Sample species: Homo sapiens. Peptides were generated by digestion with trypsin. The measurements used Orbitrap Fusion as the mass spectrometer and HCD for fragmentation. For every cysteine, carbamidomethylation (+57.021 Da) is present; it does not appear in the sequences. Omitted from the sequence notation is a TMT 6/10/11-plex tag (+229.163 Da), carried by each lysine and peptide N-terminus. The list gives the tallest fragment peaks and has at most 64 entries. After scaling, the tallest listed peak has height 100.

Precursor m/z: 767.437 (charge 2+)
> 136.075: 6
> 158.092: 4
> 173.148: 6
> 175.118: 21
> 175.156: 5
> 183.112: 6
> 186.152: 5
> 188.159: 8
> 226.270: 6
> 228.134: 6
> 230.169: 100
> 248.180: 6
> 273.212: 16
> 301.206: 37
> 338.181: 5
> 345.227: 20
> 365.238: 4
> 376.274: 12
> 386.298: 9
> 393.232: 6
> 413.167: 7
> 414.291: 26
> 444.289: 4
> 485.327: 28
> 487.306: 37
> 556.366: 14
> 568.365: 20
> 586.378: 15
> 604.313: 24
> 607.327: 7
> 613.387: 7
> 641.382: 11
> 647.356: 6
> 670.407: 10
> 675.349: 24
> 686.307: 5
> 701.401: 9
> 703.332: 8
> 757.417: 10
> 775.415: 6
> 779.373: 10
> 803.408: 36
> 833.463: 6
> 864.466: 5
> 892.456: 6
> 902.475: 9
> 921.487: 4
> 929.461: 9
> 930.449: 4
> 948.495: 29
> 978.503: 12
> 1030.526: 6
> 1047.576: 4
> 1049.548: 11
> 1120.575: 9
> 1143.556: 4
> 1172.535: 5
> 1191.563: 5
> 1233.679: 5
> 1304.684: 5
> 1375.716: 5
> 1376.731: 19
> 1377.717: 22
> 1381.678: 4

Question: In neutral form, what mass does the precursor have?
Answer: Taking the proton mass 1.00728 off the m/z and then multiplying by 2 gives 1532.859 Da.

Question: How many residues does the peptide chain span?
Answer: 11 residues.

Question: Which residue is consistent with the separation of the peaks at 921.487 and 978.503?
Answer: Here the gap is 57.016, a match for glycine (G) with its residue mass of 57.021.

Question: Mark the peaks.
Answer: 376.274 [y1 +K] | 487.306 [y2 +E[-18.0106]] | 586.378 [y3 +V] | 701.401 [y4 +D] | 864.466 [y5 +Y] | 921.487 [y6 +G] | 978.503 [y7 +G] | 1049.548 [y8 +A] | 1120.575 [y9 +A] | 1233.679 [y10 +L] | 301.206 [b1 +A] | 414.291 [b2 +L] | 485.327 [b3 +A] | 556.366 [b4 +A] | 613.387 [b5 +G] | 670.407 [b6 +G] | 833.463 [b7 +Y] | 948.495 [b8 +D] | 1047.576 [b9 +V] | 568.365 [y3-H2O] | 273.212 [a1] | 386.298 [a2] | 136.075 [immonium Y] | 230.169 [whole tag]

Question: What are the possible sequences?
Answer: ALAAGGYDVE[-18.0106]K
How sure: high
Other contenders: nothing close

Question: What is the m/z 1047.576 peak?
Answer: The m/z 1047.576 peak is b9, meaning the first 9 residues (ALAAGGYDV), charge 1+.

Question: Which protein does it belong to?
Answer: Histone H1.5 (H1-5, P16401), residues 68 to 78.